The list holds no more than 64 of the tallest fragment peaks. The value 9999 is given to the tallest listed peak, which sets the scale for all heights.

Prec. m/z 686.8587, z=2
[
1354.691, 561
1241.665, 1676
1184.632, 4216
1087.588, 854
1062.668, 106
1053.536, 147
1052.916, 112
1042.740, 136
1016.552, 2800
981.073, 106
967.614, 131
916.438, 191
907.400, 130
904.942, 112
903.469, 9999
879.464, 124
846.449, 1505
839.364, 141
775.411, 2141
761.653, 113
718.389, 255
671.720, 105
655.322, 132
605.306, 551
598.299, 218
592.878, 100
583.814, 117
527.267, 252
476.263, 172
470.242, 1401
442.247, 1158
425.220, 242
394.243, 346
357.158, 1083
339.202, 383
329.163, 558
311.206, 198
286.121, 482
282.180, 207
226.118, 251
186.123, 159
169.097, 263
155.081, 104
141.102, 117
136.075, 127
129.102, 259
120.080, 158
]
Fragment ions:
y4: 476.263
y5 +E: 605.306
y6 +I: 718.389
y7 +G: 775.411
y8 +A: 846.449
y9 +G: 903.469
y10 +L: 1016.552
y11 +A: 1087.588
y12 +P: 1184.632
y13 +G: 1241.665
b3 +MGP: 286.121
b4 +A: 357.158
b5 +L: 470.242
b6 +G: 527.267
b7 +A: 598.299
b8 +G: 655.322
y12-H2O²⁺: 583.814
a4: 329.163
a5: 442.247
internal PA-CO: 141.102
internal GP: 155.081
internal PA: 169.097
internal GPA: 226.118
internal PAL: 282.180
internal GPAL: 339.202
Putative peptide: MGPALGAGIERMGL
Posterior probability: 99%
Also possible: none close
Mods: none; Chemical formula: C58H101N17O17S2; Mass error: +1.9 ppm; Matched intensity: 89%; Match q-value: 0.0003; Stretches of unproven order: R11-L14

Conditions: Derived from Bos taurus. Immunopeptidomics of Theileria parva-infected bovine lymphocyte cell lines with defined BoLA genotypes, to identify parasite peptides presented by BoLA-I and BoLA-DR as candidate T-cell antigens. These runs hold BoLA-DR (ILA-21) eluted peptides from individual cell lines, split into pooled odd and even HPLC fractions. Digestion protocol: none (no protease).